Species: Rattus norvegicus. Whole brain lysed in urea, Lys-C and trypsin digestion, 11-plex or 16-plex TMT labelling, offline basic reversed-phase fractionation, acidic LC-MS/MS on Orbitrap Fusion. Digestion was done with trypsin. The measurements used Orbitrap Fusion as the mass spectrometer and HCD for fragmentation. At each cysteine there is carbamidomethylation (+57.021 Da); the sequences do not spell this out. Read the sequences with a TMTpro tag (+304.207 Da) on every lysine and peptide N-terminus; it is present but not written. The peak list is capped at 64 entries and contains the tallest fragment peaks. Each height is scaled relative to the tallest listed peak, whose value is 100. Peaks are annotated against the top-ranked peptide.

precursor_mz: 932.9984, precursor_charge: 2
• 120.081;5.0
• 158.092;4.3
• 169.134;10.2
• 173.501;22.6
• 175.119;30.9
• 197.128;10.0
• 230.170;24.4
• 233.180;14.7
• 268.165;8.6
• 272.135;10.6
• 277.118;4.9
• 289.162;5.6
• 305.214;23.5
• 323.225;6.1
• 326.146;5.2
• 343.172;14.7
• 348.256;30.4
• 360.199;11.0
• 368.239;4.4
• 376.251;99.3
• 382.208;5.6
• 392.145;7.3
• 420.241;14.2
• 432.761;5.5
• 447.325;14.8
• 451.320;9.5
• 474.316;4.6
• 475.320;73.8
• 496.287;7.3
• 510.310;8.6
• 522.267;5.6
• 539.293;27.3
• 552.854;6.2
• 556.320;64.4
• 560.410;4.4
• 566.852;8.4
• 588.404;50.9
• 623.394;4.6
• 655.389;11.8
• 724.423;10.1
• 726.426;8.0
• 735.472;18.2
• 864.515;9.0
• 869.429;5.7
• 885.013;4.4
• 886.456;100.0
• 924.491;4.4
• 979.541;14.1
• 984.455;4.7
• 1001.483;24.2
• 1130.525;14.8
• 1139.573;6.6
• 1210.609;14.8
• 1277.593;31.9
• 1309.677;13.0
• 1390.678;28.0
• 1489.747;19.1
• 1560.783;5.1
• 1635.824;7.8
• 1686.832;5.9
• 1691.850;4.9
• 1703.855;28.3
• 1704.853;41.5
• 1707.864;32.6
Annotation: F immonium 120.081 | y1-NH3 158.092 | internal VP-CO 169.134 | y1 175.119 | internal VP 197.128 | internal AVP 268.165 | y2-NH3 272.135 | internal FE 277.118 | y2 289.162 | tag ion 305.214 | y3-NH3 343.172 | a1 348.256 | y3 360.199 | b1 376.251 | internal PVAN 382.208 | internal FED 392.145 | a2 447.325 | b2 475.320 | y5-NH3 539.293 | y5 556.320 | a3 560.410 | b3 588.404 | y6 655.389 | y7 726.426 | b4 735.472 | b5 864.515 | y8-NH3 869.429 | y8 886.456 | prec-NH3^2 924.491 | b6 979.541 | y9-NH3 984.455 | y9 1001.483 | y10 1130.525 | b7 1139.573 | b8 1210.609 | y11 1277.593 | b9 1309.677 | y12 1390.678 | y13 1489.747
Peptide call: AVIFEDCAVPVANR
How sure: confident, 99%
PTMs: only the fixed ones
Formula: C76[13C]7H134N20[15N]2O24S
Calculated mass: 1863.9838 Da
Matched intensity: 74%
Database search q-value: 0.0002
Precursor neutral mass: 1863.982 Da
Residues whose order the peaks leave open: P10-V11